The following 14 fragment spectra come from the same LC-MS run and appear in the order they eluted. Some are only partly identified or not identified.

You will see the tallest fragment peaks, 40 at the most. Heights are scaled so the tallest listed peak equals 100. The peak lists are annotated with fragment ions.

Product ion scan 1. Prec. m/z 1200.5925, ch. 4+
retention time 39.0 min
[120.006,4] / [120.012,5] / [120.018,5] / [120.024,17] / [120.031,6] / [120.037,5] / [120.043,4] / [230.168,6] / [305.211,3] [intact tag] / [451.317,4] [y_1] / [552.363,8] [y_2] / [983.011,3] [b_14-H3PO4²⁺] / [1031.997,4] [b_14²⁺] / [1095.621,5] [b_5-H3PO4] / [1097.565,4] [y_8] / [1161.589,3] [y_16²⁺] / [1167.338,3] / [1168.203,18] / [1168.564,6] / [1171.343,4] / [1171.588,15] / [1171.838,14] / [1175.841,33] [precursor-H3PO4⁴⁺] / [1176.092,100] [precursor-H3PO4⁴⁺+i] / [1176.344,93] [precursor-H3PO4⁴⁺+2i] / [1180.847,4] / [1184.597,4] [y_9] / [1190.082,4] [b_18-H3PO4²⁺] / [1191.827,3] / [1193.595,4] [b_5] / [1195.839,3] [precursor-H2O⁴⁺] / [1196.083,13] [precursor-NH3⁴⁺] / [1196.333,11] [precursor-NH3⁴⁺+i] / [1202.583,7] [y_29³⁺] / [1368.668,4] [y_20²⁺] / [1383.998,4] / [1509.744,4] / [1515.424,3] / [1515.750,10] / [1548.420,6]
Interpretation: [TMTpro]-SS[Phospho]SK[TMTpro]DSRPSQAAGDNQGDEAK[TMTpro]EQTFSGGTSQDTK[TMTpro] with an M+1 precursor
Estimated confidence: 20%
Also possible: [TMTpro]-SSS[Phospho]K[TMTpro]DSRPSQAAGDNQGDEAK[TMTpro]EQTFSGGTSQDTK[TMTpro] with an M+1 precursor (confidence 20%); [TMTpro]-S[Phospho]SSK[TMTpro]DSRPSQAAGDNQGDEAK[TMTpro]EQTFSGGTSQDTK[TMTpro] with an M+1 precursor (confidence 15%)
The fragments leave the site open.
Neutral mass: 4798.341 Da (M+1 peak)

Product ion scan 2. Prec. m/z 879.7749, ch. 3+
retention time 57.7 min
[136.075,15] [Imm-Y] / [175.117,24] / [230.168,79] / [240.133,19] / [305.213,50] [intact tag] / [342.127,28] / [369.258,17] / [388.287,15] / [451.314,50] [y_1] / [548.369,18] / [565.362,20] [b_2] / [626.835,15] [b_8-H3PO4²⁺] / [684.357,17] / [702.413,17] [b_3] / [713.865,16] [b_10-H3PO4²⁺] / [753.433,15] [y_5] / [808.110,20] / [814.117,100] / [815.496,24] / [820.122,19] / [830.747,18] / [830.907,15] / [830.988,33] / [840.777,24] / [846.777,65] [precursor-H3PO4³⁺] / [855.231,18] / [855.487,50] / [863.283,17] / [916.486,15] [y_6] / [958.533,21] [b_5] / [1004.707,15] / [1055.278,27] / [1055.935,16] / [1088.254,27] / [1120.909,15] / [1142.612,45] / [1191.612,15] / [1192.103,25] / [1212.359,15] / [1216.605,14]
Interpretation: [TMTpro]-FIHQQPQS[Phospho]SSPVYGSSAK[TMTpro] with an M+1 precursor
Estimated confidence: 55%
Also possible: [TMTpro]-FIHQQPQSSS[Phospho]PVYGSSAK[TMTpro] with an M+1 precursor (confidence 30%); [TMTpro]-FIHQQPQSS[Phospho]SPVYGSSAK[TMTpro] with an M+1 precursor (confidence 5%)
The fragments leave the site open.
Source protein: Paxillin (PXN, P49023) | Neutral mass: 2636.303 Da (M+1 peak)

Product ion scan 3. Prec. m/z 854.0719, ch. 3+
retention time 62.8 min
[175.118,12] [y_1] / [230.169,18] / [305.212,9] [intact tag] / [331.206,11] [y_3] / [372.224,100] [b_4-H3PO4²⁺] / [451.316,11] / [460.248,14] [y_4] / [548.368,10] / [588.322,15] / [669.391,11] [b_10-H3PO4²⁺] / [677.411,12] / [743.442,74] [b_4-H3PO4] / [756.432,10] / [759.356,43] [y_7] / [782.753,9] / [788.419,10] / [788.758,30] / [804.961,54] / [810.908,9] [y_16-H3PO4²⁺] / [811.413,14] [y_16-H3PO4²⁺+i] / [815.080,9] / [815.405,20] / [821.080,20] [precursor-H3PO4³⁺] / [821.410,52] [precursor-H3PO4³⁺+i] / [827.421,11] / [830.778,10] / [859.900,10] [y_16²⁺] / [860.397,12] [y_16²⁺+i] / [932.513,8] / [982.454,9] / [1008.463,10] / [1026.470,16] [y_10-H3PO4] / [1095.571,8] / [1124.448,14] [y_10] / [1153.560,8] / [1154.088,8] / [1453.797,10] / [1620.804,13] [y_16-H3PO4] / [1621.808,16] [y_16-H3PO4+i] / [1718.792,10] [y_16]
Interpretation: [TMTpro]-RAQT[Phospho]PPISSLPTS[Phospho]PSDEVGR with an M+1 precursor
Estimated confidence: 85%
Neutral mass: 2559.194 Da (M+1 peak)

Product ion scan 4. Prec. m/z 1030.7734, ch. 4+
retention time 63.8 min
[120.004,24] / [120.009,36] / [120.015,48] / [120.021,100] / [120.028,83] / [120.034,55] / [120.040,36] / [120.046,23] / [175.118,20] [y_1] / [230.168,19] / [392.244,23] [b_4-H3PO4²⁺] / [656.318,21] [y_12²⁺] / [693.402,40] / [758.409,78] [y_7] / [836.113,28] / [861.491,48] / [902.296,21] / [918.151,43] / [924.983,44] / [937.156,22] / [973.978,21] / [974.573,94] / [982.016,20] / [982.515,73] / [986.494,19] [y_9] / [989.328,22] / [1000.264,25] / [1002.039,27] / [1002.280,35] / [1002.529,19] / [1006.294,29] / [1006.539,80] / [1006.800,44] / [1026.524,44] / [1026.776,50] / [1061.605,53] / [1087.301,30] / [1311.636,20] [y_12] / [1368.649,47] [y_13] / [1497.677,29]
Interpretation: [TMTpro]-RPRS[Phospho]PGSNSK[TMTpro]VPEIEVTVEGPNNNNPQTSAVR with an M+1 precursor
Estimated confidence: 30%
Also possible: [TMTpro]-RPRS[Phospho]PGSN[Deamidated]SK[TMTpro]VPEIEVTVEGPNNNNPQTSAVR (confidence 25%)
Either deamidation, or the instrument picked a heavier isotope.
Neutral mass: 4119.064 Da (M+1 peak)

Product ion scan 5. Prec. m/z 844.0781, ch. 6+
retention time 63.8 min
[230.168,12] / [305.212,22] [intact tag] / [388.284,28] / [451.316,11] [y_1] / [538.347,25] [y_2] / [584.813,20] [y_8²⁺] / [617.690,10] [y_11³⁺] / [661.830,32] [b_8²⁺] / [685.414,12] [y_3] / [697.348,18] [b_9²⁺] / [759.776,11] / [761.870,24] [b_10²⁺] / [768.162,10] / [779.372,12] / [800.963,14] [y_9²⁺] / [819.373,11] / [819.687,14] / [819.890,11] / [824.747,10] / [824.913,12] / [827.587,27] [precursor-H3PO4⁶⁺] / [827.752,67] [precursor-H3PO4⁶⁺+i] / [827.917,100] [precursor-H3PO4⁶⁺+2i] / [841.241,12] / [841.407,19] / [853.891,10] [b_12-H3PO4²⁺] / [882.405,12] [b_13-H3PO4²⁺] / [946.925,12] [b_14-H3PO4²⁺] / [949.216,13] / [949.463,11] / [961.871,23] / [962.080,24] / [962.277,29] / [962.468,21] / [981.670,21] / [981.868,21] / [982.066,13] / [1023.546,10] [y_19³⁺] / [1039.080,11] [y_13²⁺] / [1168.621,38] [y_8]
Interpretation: [TMTpro]-FRNQVEEDAEDS[Phospho]GEADDEEK[TMTpro]PEIHK[TMTpro]PGQNSFSK[TMTpro] with an M+1 precursor
Estimated confidence: 90%
Source protein: WD repeat and HMG-box DNA-binding protein 1 (WDHD1, O75717) | Neutral mass: 5058.425 Da (M+1 peak)

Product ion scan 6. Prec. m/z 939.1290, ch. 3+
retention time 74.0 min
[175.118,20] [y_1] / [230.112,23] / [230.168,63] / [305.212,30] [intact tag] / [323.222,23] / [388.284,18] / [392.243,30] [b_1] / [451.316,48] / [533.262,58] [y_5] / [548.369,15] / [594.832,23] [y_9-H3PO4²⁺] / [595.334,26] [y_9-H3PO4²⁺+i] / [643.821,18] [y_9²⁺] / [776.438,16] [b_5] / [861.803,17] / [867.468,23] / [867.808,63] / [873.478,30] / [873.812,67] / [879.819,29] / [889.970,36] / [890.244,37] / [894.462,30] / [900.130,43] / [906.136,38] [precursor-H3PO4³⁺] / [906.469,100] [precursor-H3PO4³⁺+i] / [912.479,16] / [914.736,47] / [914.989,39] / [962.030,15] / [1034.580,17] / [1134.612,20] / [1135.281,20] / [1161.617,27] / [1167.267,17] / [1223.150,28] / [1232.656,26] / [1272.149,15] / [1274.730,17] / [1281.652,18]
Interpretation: [TMTpro]-SPSSLS[Phospho]ANIISSPK[TMTpro]GS[Phospho]PSSSR with an M+1 precursor
Estimated confidence: 35%
Also possible: [TMTpro]-SPSSLSANIISS[Phospho]PK[TMTpro]GS[Phospho]PSSSR with an M+1 precursor (confidence 30%); [TMTpro]-SPS[Phospho]SLSANIISSPK[TMTpro]GS[Phospho]PSSSR with an M+1 precursor (confidence 5%)
The fragments leave the site open.
Neutral mass: 2814.365 Da (M+1 peak)

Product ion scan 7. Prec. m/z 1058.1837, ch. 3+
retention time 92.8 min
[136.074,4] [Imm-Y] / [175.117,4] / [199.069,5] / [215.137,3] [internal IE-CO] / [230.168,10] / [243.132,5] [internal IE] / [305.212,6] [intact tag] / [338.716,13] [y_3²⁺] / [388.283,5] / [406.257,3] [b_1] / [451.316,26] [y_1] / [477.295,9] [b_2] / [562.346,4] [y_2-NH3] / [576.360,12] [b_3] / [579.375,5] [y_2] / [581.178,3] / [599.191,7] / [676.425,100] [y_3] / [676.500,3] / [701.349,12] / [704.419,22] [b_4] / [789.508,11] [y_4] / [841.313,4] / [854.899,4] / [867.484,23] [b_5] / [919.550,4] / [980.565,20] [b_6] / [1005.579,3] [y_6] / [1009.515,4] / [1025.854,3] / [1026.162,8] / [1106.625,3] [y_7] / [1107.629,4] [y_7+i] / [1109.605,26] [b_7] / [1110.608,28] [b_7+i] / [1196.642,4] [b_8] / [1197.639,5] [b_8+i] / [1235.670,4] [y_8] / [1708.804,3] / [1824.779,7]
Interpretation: [TMTpro]-TAVQYIESSDS[Phospho]EEIETSELPQK[TMTpro] with an M+1 precursor
Estimated confidence: 50%
Also possible: [TMTpro]-TAVQYIESS[Phospho]DSEEIETSELPQK[TMTpro] with an M+1 precursor (confidence 45%)
The fragments leave the site open.
Source protein: Helicase-like transcription factor (HLTF, Q14527) | Neutral mass: 3171.529 Da (M+1 peak)

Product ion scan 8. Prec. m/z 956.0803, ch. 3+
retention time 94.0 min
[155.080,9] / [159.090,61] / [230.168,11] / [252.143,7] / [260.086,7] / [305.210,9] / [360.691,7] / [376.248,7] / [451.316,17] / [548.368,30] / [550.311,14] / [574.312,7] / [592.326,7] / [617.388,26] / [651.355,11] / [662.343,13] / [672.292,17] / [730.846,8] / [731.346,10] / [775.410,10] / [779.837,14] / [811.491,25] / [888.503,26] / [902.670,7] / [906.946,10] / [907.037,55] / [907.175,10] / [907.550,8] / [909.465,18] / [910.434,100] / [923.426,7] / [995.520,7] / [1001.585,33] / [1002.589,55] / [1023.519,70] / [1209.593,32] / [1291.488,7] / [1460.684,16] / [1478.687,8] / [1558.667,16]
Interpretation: unassigned
Neutral mass: 2865.219 Da

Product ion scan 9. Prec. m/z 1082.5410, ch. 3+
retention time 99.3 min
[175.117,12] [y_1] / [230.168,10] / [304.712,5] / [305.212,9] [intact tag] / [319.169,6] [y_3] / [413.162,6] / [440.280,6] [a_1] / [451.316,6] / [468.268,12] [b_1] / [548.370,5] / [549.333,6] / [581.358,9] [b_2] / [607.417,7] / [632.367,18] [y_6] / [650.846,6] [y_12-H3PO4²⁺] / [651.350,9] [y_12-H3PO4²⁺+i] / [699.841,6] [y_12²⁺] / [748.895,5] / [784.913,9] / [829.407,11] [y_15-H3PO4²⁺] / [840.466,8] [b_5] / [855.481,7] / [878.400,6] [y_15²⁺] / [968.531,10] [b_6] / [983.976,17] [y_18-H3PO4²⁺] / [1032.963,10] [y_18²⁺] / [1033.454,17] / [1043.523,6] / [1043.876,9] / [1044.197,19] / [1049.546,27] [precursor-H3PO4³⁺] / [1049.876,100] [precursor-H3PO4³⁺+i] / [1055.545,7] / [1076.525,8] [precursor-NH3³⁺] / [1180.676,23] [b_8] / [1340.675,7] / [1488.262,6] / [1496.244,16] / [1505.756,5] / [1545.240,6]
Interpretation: [TMTpro]-YLTASQLVPPDNQDTRS[Phospho]NLDITVGSR with an M+1 precursor
Estimated confidence: 75%
Also possible: [TMTpro]-YLTASQLVPPDNQDT[Phospho]RSNLDITVGSR with an M+1 precursor (confidence 15%)
The fragments leave the site open.
Source protein: Phosphatidylinositol 4-kinase alpha (PI4KA, P42356) | Neutral mass: 3244.601 Da (M+1 peak)

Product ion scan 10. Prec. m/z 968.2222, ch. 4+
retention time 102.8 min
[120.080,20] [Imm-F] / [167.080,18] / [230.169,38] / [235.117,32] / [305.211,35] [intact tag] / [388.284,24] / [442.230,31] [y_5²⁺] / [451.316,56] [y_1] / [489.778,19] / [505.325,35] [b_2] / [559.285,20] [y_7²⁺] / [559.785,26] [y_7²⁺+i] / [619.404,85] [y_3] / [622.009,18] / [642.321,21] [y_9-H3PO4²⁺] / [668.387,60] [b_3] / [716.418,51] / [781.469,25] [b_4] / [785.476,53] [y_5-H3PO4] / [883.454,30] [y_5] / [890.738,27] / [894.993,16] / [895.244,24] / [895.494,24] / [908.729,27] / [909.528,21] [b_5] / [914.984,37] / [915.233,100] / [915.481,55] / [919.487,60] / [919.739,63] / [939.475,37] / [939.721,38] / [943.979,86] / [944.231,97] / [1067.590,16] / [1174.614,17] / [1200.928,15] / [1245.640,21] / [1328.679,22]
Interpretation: [TMTpro]-TVYLQS[Phospho]ALSSSTSAEK[TMTpro]FPS[Phospho]PHPS[Phospho]PAK[TMTpro]
Estimated confidence: 40%
Also possible: [TMTpro]-TVYLQSALS[Phospho]SSTSAEK[TMTpro]FPS[Phospho]PHPS[Phospho]PAK[TMTpro] (confidence 15%); [TMTpro]-TVYLQSALSS[Phospho]STSAEK[TMTpro]FPS[Phospho]PHPS[Phospho]PAK[TMTpro] (confidence 10%); [TMTpro]-TVYLQSALSSSTS[Phospho]AEK[TMTpro]FPS[Phospho]PHPS[Phospho]PAK[TMTpro] (confidence 10%)
The fragments leave the site open.
Neutral mass: 3868.860 Da

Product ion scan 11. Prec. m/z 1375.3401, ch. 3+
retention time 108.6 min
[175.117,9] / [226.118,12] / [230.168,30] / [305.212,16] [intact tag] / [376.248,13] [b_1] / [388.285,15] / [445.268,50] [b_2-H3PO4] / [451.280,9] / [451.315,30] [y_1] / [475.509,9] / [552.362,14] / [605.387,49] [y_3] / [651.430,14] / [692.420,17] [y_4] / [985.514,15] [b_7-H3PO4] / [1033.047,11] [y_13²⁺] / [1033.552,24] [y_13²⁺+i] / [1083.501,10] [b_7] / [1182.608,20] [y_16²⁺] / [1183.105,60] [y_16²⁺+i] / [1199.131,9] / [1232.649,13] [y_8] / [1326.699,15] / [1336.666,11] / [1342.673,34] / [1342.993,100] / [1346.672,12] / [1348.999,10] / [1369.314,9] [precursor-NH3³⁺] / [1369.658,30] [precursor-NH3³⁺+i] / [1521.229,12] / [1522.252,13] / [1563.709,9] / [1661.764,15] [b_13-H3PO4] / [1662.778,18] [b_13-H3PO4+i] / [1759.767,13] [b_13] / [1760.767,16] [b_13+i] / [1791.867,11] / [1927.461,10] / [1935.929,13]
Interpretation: [TMTpro]-AS[Phospho]PITNDGEDEFVPSDGLDK[TMTpro]DEYTFSPGK[TMTpro] with an M+1 precursor
Estimated confidence: 85%
Source protein: DNA topoisomerase 2-beta (TOP2B, Q02880) | Neutral mass: 4122.998 Da (M+1 peak)

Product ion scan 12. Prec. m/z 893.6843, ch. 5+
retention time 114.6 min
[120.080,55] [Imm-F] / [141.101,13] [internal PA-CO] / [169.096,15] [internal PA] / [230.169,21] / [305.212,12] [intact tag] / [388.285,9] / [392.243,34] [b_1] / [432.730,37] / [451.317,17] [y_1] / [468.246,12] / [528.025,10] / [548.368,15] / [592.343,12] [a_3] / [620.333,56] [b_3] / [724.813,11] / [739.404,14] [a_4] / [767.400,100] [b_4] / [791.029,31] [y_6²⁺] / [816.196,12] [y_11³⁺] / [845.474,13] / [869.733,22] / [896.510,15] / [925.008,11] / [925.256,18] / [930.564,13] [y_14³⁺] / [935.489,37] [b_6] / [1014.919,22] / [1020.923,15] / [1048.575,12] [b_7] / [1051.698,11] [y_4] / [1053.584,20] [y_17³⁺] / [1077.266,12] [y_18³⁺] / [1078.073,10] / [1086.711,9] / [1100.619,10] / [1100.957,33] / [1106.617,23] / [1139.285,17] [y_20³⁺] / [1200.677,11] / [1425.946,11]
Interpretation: [TMTpro]-SPMFPALGEAS[Phospho]SDDDLFQSAK[TMTpro]PK[TMTpro]PAK[TMTpro]K[TMTpro] with an M+1 precursor
Estimated confidence: 35%
Also possible: [TMTpro]-SPMFPALGEASS[Phospho]DDDLFQSAK[TMTpro]PK[TMTpro]PAK[TMTpro]K[TMTpro] with an M+1 precursor (confidence 30%); [TMTpro]-SPMFPALGEASSDDDLFQS[Phospho]AK[TMTpro]PK[TMTpro]PAK[TMTpro]K[TMTpro] with an M+1 precursor (confidence 25%)
The fragments leave the site open.
Neutral mass: 4463.385 Da (M+1 peak)

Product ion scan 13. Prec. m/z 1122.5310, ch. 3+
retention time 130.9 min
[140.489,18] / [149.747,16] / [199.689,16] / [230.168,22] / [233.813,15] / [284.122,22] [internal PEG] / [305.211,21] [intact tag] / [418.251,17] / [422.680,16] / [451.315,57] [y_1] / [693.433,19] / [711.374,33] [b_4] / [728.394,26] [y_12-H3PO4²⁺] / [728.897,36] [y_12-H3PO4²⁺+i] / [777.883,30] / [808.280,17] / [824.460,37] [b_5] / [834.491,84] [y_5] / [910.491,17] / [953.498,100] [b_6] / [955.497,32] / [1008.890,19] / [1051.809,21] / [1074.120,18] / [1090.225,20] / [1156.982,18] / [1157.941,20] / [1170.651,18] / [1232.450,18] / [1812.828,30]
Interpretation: [TMTpro]-GAFMLEPEGMSPMEPAGVS[Phospho]PMPGTQK[TMTpro] with an M+1 precursor
Estimated confidence: 55%
Neutral mass: 3364.571 Da (M+1 peak)

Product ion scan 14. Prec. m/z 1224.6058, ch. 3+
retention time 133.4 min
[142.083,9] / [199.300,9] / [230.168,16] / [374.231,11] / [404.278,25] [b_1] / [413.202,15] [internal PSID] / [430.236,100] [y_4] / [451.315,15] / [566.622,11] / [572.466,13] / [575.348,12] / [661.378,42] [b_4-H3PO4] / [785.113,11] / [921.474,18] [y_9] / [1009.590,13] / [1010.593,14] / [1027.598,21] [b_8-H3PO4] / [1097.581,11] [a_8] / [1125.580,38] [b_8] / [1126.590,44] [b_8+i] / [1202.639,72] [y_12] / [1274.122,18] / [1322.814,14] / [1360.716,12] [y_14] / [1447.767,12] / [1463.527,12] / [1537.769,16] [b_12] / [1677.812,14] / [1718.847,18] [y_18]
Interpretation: [TMTpro]-VSTS[Phospho]PVGLPSIDPSGSSPSSSSAPLASFSGIPGTR with an M+1 precursor
Estimated confidence: 70%
Also possible: [TMTpro]-VS[Phospho]TSPVGLPSIDPSGSSPSSSSAPLASFSGIPGTR with an M+1 precursor (confidence 10%); [TMTpro]-VST[Phospho]SPVGLPSIDPSGSSPSSSSAPLASFSGIPGTR with an M+1 precursor (confidence 5%)
The fragments leave the site open.
Source protein: Ankyrin repeat and KH domain-containing protein 1 (ANKHD1, Q8IWZ3) | Neutral mass: 3670.796 Da (M+1 peak)

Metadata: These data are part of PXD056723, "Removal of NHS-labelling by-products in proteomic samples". Species listed for the study: Homo sapiens and Bos taurus. The enzyme used for digestion was trypsin. Instrument and fragmentation method: Orbitrap Ascend, HCD.